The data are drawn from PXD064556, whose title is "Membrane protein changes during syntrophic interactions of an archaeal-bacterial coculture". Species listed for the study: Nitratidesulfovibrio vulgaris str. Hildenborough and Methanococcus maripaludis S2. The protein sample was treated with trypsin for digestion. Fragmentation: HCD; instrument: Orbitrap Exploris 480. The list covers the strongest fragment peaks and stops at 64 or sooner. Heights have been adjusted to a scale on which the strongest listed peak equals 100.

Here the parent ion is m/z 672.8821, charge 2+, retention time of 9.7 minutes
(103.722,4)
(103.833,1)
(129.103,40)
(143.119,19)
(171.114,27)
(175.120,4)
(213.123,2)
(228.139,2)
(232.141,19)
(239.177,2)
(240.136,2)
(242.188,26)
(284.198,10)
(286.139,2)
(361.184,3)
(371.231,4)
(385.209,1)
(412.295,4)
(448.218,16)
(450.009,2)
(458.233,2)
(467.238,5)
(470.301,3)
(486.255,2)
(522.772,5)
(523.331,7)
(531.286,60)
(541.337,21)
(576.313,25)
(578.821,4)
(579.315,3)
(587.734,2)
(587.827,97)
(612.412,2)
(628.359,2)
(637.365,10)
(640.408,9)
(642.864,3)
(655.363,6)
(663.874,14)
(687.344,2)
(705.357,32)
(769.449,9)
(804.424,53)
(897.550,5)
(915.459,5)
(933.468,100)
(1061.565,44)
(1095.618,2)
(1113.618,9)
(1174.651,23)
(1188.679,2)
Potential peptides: {"AVLKEVEKSEGR": "99%"}
PTMs: none
Cleavages seen: 11 of 11
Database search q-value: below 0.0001
Protein: Chaperone protein ClpB (clpB, Q72AW6)
Position in protein: 266-277
Explained peaks: y8 = 933.468, y10²⁺ = 587.827, y9²⁺ = 531.286, y7 = 804.424, y9 = 1061.565, y6 = 705.357, b2 = 171.114, int. LK = 242.188, y5 = 576.313, y10 = 1174.651, b5 = 541.337, y2 = 232.141, a2 = 143.119, y4 = 448.218, precursor-H2O²⁺ = 663.874, b3 = 284.198, y11²⁺ = 637.365, b6 = 640.408, b7 = 769.449, b10 = 1113.618, b5-H2O = 523.331, y8-H2O = 915.459, y8²⁺ = 467.238, b8 = 897.550, y9-NH3²⁺ = 522.772, y10-H2O²⁺ = 578.821, int. LKE = 371.231, b4 = 412.295, y1 = 175.120, y10-NH3²⁺ = 579.315, int. VLKE = 470.301, y3 = 361.184, int. KEVE = 486.255, y6-H2O = 687.344, b10-H2O = 1095.618, a6 = 612.412, y8-H2O²⁺ = 458.233, y11-H2O²⁺ = 628.359